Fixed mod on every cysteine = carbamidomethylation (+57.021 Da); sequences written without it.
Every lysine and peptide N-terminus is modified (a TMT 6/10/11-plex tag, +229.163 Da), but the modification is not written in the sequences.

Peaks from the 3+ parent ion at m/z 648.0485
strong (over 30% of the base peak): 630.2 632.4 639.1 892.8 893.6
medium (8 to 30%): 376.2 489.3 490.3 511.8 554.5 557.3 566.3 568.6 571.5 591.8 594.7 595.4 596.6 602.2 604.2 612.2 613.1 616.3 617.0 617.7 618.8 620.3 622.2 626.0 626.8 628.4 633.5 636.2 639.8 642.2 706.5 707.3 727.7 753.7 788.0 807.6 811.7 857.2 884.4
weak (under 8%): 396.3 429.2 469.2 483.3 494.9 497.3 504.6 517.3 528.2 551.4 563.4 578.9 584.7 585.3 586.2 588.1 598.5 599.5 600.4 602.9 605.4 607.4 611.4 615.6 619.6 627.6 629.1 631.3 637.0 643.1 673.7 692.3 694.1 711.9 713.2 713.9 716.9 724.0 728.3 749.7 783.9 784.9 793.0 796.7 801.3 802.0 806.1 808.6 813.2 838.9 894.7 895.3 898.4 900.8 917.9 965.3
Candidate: GKFSSGITGCLK
Probability correct: 95%
PTMs: only the fixed ones
Chemical formula: C78[13C]12H151N18[15N]3O23S
Precursor mass error: -4.6 ppm
Bonds covered: 5 of 11
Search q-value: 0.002
Neutral mass: 1941.124 Da
Order not shown by the fragments: G1-G6, G9-C10
Fragment assignments:
m/z 376.2: y1
m/z 706.5: y4
m/z 807.6: y5
m/z 511.8: b6++
m/z 568.6: b7++
m/z 618.8: b8++
m/z 727.7: b10++
m/z 632.4: y3-NH3
m/z 489.3: y2 or y7++
m/z 642.2: parent-H2O+++
m/z 633.5: y3-NH3 isotope
m/z 808.6: y5 isotope

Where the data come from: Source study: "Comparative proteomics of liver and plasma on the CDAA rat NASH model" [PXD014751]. In terms of species, the sample is from Rattus norvegicus. Recorded for this sample: strain: Han Wistar (RjHan:WI); time: 12 weeks on diet; diet: CDAA and CSAA animals mixed in one TMT plex. The enzyme used for digestion was trypsin. Mass spectrometer: Orbitrap Fusion Lumos. Fragmentation method: CID. Fragments were measured at unit resolution, so match them within 0.5 m/z.